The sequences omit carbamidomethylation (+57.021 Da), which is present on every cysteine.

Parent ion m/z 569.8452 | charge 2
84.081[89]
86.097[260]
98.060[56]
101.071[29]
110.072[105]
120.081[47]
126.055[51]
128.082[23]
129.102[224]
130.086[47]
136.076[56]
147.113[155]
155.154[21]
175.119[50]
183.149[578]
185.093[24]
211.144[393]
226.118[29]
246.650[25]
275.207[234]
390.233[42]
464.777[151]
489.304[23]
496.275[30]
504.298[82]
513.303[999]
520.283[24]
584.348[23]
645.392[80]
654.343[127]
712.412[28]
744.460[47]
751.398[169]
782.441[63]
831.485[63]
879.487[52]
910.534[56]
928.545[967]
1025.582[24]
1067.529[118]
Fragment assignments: y1 +K at 147.11; y2 +K at 275.21; y3 +D at 390.23; y4 +V at 489.30; y6 +GV at 645.39; y7 +V at 744.46; y8 +S at 831.49; y9 +P at 928.55; y9^2+ at 464.78; y10^2+ +P at 513.30; b2 +LP at 211.14; y1-H2O at 129.10; y1-NH3 at 130.09; y9-H2O at 910.53; y10-H2O^2+ at 504.30; a2 at 183.15; int. PS at 185.09; Imm-K-NH3 at 84.08; Imm-L/I at 86.10
Assignment: LPPSVGVVDKK - 99%
PTMs: none
Elemental formula: C52H91N13O15
Calculated monoisotopic mass: 1137.6758 Da
Matched intensity: 80%
Source protein: SERPINE1 mRNA-binding protein 1 (SERBP1, Q8NC51)
Location: 82-92
Protein's organism: Homo sapiens
Residues whose order the peaks leave open: G6-V7

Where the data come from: The origin of the sample is Homo sapiens. Fragmented using HCD.